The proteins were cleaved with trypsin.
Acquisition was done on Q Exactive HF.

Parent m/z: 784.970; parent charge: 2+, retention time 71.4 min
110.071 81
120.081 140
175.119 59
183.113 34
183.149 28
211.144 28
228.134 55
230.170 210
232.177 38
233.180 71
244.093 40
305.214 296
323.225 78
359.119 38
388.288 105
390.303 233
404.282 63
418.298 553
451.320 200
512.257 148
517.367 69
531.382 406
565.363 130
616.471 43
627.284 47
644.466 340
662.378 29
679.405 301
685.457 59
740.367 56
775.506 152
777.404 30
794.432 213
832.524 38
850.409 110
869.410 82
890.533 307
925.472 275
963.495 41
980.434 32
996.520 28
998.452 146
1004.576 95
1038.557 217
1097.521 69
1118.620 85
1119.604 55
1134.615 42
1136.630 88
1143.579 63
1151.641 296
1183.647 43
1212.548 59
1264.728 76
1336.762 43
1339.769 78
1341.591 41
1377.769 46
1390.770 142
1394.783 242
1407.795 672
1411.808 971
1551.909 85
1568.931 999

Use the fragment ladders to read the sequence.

The neutral mass is 1567.925 Da for the 2+ precursor at m/z 784.970.

The y-ion series, read from the C-terminus, with a start of 19.018 (water plus a proton):
y1 451.320: +432.302 = K(+304.21)
y2 565.363: +114.043 = N
y3 679.405: +114.042 = N
y4 794.432: +115.027 = D
y5 925.472: +131.040 = M
y6 1038.557: +113.085 = L/I
y7 1151.641: +113.084 = L/I
Mass difference, last y ion to MH+: 417.29 = L/I with the terminal +304.21

The b ladder begins at 1.007 (a proton) and is read from the N-terminus:
b1 418.298: +417.291 = L/I with the terminal +304.21
b2 531.382: +113.084 = L/I
b3 644.466: +113.084 = L/I
b4 775.506: +131.040 = M
b5 890.533: +115.027 = D
b6 1004.576: +114.043 = N
b7 1118.620: +114.044 = N
Remaining mass between the last b ion and MH+ - H2O: 432.30 = K(+304.21)

[TMTpro]-ILLMDNNK[TMTpro], calculated mass 1567.925 Da, is the peptide that was matched. The masses do not tell L from I, so that choice is not read from the ladders.

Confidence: 0.99
Fragment annotation: 305.214 -> intact tag | 390.303 -> a1 | 418.298 -> b1 | 451.320 -> y1 | 531.382 -> b2 | 565.363 -> y2 | 616.471 -> a3 | 644.466 -> b3 | 662.378 -> y3-NH3 | 679.405 -> y3 | 775.506 -> b4 | 777.404 -> y4-NH3 | 794.432 -> y4 | 890.533 -> b5 | 925.472 -> y5 | 1004.576 -> b6 | 1038.557 -> y6 | 1118.620 -> b7 | 1134.615 -> y7-NH3 | 1151.641 -> y7 | 1568.931 -> prec